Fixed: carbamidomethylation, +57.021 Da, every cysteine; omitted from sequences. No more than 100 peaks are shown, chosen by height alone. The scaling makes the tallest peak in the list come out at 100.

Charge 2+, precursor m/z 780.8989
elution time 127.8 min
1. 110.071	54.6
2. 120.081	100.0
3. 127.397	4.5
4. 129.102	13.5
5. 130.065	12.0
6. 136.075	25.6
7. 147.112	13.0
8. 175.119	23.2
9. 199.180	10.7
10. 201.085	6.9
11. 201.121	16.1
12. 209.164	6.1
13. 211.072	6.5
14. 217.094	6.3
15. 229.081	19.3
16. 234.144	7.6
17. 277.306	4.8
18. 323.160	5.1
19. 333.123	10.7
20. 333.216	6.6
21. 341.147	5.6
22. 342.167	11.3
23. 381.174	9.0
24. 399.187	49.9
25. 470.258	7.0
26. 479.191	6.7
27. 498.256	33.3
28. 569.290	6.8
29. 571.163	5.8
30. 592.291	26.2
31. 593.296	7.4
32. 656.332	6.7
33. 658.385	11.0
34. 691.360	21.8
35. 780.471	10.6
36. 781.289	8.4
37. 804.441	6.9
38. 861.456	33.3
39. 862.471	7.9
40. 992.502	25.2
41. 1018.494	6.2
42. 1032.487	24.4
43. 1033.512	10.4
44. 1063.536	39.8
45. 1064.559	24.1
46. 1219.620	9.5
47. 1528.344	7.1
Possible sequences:
#1 [Acetyl]-ADIGVAMGIVGSDVSK (0.85)
Chemical formula: C66H113N17O24S; Precursor error: -2.1 ppm; Bonds covered: 12 of 15; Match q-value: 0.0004; Protein match: Sodium/potassium-transporting ATPase subunit alpha-1 (Atp1a1, Q8VDN2); Observed mass: 1559.783 Da
Labelled peaks:
m/z 399.187: b4+
m/z 1063.536: y11+
m/z 861.456: y9+
m/z 498.256: b5+
m/z 592.291: y6+
m/z 992.502: y10+
m/z 691.360: y7+
m/z 229.081: b2+
m/z 129.102: y1-H2O+
m/z 147.112: y1+
m/z 342.167: b3+
m/z 1219.620: y13+
m/z 381.174: b4-H2O+
m/z 234.144: y2+
m/z 593.296: y6+ isotope
m/z 470.258: a5+
m/z 201.085: a2+
m/z 804.441: y8+
m/z 569.290: b6+
m/z 333.216: y3+
m/z 211.072: b2-H2O+

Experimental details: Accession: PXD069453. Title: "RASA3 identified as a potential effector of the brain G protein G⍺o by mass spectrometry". Taxon: Mus musculus. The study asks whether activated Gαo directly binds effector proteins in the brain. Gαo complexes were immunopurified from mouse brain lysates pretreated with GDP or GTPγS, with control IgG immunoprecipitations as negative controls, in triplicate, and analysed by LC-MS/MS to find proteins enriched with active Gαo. Protease: trypsin. These are HCD spectra acquired on Q Exactive Plus.